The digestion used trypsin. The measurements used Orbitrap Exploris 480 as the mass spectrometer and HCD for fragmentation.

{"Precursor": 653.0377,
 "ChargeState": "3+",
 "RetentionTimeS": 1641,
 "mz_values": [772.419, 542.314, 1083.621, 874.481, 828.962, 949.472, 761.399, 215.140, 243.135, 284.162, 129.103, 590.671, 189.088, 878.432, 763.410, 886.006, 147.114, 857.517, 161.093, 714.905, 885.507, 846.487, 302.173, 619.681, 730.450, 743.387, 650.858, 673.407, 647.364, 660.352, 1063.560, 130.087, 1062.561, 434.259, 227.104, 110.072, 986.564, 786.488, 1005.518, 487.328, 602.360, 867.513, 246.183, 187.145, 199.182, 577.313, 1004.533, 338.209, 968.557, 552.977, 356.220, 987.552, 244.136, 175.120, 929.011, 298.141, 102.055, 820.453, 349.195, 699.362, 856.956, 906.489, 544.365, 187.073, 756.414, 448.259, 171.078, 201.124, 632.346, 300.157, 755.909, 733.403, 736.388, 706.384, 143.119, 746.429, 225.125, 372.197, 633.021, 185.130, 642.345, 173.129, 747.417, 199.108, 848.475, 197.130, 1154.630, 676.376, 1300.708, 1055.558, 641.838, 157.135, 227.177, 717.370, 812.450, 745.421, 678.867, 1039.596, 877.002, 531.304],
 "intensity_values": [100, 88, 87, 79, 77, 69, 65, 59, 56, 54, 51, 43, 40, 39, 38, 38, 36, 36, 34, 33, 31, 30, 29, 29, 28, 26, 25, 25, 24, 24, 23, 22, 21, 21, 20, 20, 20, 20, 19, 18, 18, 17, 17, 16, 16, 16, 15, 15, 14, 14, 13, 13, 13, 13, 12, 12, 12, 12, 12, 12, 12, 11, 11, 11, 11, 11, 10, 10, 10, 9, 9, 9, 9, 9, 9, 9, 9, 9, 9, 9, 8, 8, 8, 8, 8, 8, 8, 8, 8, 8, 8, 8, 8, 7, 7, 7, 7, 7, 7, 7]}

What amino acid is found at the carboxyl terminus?
Residue: arginine (R).

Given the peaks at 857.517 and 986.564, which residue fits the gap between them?
The observed gap, 129.047, agrees with the residue mass of glutamate (E), 129.043.

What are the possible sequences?
RFVAGETLPEALEQIKR
Est. probability: 0.99

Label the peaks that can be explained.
{"immonium E": 102.055, "y1": 175.120, "int. PEA": 298.141, "b7-H2O²⁺": 372.197, "b5": 531.304, "y9²⁺": 542.314, "y4": 544.365, "b11-H2O²⁺": 577.313, "b6-H2O": 642.345, "precursor-NH3³⁺": 647.364, "b6": 660.352, "y5": 673.407, "y13-H2O²⁺": 733.403, "b7-H2O": 743.387, "b7": 761.399, "y6": 786.488, "a8": 846.487, "y7": 857.517, "b8": 874.481, "y8-H2O": 968.557, "y8": 986.564, "y9": 1083.621}
Another precursor seems to contribute: ELIADSVEVMAK (2+), giving y1 147.114, b2 243.135, y3 349.195, b3 356.220, y4 448.259, y6 676.376, y7 763.410, y8 878.432, y9 949.472, y10 1062.561